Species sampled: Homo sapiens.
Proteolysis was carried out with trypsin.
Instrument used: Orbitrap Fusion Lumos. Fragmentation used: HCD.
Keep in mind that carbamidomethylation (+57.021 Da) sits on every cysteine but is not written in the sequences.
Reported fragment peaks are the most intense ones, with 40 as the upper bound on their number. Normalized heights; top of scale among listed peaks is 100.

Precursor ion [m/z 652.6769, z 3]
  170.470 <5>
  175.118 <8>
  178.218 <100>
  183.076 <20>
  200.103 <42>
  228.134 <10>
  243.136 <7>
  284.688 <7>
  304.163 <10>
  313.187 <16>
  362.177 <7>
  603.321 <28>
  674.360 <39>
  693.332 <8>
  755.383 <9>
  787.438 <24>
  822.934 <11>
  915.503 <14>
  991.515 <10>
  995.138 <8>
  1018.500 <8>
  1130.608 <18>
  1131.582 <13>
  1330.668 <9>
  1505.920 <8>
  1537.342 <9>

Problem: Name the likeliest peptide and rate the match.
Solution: AQIALEEASQQLAGK(+114.04)ER 99%

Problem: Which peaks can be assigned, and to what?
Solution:
b2 200.103
y5 674.360
y4 603.321
y6 787.438
b2-NH3 183.076
y9 1130.608
b3 313.187
y7 915.503
y2 304.163
y11 1330.668
b7 755.383
y1 175.118
LE internal 243.136